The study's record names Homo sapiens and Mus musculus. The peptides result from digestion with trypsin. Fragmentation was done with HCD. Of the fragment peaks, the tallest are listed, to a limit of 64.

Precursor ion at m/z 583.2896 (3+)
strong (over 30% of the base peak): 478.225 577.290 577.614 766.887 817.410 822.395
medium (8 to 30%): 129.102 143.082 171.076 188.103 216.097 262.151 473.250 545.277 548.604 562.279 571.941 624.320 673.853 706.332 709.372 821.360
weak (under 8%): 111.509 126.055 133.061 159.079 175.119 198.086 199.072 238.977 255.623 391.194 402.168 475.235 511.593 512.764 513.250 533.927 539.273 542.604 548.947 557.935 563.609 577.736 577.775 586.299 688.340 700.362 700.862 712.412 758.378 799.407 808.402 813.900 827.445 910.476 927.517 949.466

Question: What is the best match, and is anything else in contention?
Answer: NTDAVRAAKDEVSESR (0.99)

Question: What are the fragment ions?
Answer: 175.119 = y1, 262.151 = y2, 391.194 = y3, 478.225 = y4, 577.290 = y5, 706.332 = y6, 821.360 = y7, 949.466 = y8, 475.235 = y8 2+, 624.320 = y11 2+, 673.853 = y12 2+, 709.372 = y13 2+, 473.250 = y13 3+, 766.887 = y14 2+, 511.593 = y14 3+, 817.410 = y15 2+, 545.277 = y15 3+, 216.097 = b2, 402.168 = b4, 799.407 = b8, 927.517 = b9, 586.299 = b11 2+, 700.362 = y13-H2O 2+, 700.862 = y13-NH3 2+, 758.378 = y14-NH3 2+, 808.402 = y15-H2O 2+, 198.086 = b2-H2O, 199.072 = b2-NH3, 910.476 = b9-NH3, 512.764 = b10-H2O 2+, 513.250 = b10-NH3 2+, 577.775 = b11-NH3 2+, 188.103 = a2, 577.614 = p-NH3 3+, 143.082 = internal-AA